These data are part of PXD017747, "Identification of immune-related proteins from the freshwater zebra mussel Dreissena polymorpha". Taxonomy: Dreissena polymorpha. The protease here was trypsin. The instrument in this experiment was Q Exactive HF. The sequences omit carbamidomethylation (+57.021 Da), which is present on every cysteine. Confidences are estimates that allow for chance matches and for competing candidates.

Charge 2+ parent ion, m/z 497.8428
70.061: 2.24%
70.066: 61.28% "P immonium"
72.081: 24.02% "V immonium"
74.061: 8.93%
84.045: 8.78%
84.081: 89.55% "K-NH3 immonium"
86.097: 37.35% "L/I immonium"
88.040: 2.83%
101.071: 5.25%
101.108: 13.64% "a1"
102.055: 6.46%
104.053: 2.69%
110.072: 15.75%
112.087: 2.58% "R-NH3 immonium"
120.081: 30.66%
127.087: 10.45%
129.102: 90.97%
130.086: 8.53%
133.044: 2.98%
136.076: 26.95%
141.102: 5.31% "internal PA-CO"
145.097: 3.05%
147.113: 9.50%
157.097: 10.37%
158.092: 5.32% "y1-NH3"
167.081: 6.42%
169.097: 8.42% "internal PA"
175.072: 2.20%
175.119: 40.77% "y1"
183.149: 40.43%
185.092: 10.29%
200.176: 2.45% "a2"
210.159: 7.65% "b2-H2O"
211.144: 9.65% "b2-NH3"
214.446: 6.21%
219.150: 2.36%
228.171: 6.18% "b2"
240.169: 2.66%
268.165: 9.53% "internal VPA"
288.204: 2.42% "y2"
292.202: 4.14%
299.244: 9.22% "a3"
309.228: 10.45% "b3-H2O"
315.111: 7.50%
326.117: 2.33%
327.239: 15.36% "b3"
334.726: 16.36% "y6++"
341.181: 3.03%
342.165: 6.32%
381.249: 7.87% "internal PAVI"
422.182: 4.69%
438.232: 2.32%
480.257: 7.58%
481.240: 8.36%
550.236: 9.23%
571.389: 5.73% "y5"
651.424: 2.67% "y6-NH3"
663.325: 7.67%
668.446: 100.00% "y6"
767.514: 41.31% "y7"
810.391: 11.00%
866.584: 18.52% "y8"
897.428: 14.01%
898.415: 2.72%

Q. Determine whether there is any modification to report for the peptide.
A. Nope.

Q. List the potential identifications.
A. KVVPAVIIR (0.99)

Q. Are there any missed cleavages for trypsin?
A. The peptide has 1, after K1.

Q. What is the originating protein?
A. Large ribosomal subunit protein uL14 (DPMN_058210, A0A9D4C1P8), residues 75 to 83.

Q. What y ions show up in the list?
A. y1, y2, y5, y6, y7 and y8.

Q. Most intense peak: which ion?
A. m/z 668.446: y6, the last 6 residues (PAVIIR), charge 1+.